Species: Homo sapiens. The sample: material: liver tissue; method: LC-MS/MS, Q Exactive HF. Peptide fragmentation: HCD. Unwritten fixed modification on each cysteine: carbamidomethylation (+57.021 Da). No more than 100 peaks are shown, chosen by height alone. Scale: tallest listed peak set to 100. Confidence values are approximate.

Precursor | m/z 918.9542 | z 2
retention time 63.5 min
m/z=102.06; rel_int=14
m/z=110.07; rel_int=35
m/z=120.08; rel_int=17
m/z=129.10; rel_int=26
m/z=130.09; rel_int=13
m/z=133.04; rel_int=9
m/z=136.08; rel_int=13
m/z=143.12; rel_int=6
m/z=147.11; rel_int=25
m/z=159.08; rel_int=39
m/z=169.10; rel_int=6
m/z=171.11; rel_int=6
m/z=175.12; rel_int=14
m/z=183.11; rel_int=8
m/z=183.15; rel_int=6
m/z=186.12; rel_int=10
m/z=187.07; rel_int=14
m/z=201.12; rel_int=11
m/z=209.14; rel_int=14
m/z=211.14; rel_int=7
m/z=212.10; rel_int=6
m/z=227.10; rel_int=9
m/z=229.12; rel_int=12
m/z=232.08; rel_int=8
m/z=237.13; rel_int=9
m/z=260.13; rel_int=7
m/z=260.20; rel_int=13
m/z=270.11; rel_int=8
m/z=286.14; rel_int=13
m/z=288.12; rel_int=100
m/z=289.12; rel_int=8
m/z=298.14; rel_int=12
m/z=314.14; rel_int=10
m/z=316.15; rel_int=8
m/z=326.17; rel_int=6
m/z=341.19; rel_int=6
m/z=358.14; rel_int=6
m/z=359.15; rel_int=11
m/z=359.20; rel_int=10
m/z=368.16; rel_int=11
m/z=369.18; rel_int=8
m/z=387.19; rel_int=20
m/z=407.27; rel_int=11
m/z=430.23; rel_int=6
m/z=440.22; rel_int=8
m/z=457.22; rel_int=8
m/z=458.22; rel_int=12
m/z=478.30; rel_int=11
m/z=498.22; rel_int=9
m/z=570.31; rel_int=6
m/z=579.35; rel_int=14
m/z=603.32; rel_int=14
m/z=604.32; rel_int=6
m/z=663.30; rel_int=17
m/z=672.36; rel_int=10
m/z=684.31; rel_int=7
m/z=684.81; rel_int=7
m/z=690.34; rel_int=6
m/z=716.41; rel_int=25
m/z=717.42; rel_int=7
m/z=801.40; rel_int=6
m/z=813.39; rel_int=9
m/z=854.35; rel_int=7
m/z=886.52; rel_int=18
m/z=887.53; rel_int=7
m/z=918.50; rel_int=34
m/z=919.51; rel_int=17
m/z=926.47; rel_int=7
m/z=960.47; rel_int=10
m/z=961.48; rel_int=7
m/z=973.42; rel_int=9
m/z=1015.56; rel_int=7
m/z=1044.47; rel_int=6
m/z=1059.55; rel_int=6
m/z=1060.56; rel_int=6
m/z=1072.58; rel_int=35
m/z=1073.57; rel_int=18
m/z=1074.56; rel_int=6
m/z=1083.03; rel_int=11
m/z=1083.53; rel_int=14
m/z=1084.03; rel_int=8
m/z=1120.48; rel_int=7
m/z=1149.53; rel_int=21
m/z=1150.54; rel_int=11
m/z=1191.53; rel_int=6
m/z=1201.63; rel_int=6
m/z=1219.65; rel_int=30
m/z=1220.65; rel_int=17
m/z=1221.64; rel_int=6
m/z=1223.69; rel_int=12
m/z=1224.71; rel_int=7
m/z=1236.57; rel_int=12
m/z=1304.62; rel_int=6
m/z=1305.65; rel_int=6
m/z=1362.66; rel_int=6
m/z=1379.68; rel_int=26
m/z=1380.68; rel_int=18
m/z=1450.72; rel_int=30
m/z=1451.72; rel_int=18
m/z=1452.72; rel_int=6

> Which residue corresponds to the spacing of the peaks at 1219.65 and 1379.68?
Delta = 160.03; match: cysteine (C) with carbamidomethylation (residue mass 160.03).

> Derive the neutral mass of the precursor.
1835.894 Da, obtained as 2 × (m/z − 1.00728).

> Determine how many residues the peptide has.
Length: 17 residues.

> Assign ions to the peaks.
147.11 [y1 +K], 260.20 [y2 +L], 407.27 [y3 +F], 478.30 [y4 +A], 579.35 [y5 +T], 716.41 [y6 +H], 886.52 [y8 +GI], 1015.56 [y9 +E], 1072.58 [y10 +G], 1219.65 [y11 +F], 1379.68 [y12 +C], 690.34 [y12++], 1450.72 [y13 +A], 159.08 [b2 +TG], 288.12 [b3 +E], 387.19 [b4 +V], 458.22 [b5 +A], 129.10 [y1-H2O], 130.09 [y1-NH3], 1201.63 [y11-H2O], 1362.66 [y12-NH3], 270.11 [b3-H2O], 369.18 [b4-H2O], 440.22 [b5-H2O], 260.13 [a3], 430.23 [a5], 143.12 [int VA-CO], 171.11 [int VA], 187.07 [int GE], 201.12 [int EV-CO], 229.12 [int EV], 232.08 [int AC], 286.14 [int GEV], 457.22 [int HTAF], 102.06 [imm E], 110.07 [imm H], 120.08 [imm F], 133.04 [imm C(cam)], 289.12 [b3 M+1], 717.42 [y6 M+1], 887.53 [y8 M+1], 1220.65 [y11 M+1], 1221.64 [y11 M+2], 1380.68 [y12 M+1], 1451.72 [y13 M+1], 1452.72 [y13 M+2]

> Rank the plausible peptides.
TGEVACFGEGIHTAFLK, almost certain, 99%

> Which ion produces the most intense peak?
That's b3 at m/z 288.12, in other words the first 3 residues (TGE), charge 1+.

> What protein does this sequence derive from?
Carbamoyl-phosphate synthase [ammonia], mitochondrial (CPS1, P31327), residues 1332 to 1348.